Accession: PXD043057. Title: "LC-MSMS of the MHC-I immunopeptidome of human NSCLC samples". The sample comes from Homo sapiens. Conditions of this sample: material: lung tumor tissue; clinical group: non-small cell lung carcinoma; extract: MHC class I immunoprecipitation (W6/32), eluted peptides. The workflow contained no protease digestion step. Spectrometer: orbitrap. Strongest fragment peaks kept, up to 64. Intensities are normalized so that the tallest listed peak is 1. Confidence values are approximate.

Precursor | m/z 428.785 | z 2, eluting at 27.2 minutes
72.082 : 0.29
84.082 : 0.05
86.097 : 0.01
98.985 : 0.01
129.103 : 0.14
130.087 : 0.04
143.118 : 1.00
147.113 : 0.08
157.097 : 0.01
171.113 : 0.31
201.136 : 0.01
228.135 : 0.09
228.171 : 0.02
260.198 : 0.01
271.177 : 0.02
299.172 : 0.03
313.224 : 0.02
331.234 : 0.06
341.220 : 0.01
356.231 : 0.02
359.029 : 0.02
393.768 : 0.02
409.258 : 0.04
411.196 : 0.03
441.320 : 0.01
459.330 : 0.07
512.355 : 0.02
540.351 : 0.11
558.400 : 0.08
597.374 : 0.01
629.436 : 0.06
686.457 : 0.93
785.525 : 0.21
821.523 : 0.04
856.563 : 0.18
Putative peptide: AVGAVKALK
Match confidence: near certain
Competing matches: none found
PTMs: none; Formula: C39H73N11O10; Theoretical neutral mass: 855.5542 Da; Share of listed intensity explained: 92%; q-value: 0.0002; Protein match: Secretoglobin family 3A member 1 (SCGB3A1, Q96QR1); Organism: Homo sapiens; Precursor neutral mass: 855.555 Da; Residues the ladder does not order: none
Assignments: y1 at 147.113, y2 at 260.198, y3 at 331.234, y4 at 459.330, y5 at 558.400, y6 at 629.436, y7 at 686.457, y8 at 785.525, b2 at 171.113, b3 at 228.135, b4 at 299.172, b7 at 597.374, y1-18 at 129.103, y1-17 at 130.087, y3-18 at 313.224, y4-18 at 441.320, a2 at 143.118, a4 at 271.177, p at 856.563, int. VG at 157.097, int. VK at 228.171, int. GAVK at 356.231, Imm-V at 72.082, Imm-K-17 at 84.082, Imm-L/I at 86.097